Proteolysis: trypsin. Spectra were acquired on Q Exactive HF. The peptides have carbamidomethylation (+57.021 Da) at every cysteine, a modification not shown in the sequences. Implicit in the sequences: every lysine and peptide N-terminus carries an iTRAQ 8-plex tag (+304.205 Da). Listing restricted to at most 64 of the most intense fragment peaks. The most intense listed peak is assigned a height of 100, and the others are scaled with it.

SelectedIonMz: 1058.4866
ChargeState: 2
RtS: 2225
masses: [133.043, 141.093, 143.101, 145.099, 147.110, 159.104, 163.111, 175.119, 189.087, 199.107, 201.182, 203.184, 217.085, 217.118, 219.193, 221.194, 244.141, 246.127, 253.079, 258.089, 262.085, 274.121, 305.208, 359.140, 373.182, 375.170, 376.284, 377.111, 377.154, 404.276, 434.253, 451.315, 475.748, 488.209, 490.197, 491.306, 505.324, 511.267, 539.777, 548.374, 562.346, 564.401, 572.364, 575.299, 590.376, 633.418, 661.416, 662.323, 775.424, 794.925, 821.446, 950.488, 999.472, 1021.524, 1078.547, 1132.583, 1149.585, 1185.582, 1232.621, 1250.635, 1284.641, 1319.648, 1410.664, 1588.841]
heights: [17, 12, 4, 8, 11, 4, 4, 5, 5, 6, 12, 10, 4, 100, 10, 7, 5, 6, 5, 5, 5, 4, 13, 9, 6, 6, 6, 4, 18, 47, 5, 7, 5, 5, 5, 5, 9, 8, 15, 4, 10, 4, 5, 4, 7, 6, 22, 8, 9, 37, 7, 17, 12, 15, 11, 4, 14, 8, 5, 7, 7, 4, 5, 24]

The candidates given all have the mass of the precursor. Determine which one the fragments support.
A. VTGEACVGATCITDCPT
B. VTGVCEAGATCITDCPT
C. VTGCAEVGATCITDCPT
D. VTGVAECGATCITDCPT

Option B: VTGVCEAGATCITDCPT.

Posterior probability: 99%
Assignments: 217.118 = y2 +PT, 377.154 = y3 +C, 404.276 = b1 +V, 505.324 = b2 +T, 562.346 = b3 +G, 661.416 = b4 +V, 821.446 = b5 +C, 950.488 = b6 +E, 1021.524 = b7 +A, 1078.547 = b8 +G, 1149.585 = b9 +A, 1250.635 = b10 +T, 1410.664 = b11 +C, 199.107 = y2-H2O, 359.140 = y3-H2O, 1232.621 = b10-H2O, 376.284 = a1, 633.418 = a4, 246.127 = int CI-CO, 258.089 = int CP, 262.085 = int TC, 274.121 = int CI, 375.170 = int TCI, 377.111 = int TDC, 490.197 = int CITD, 133.043 = immonium C(cam)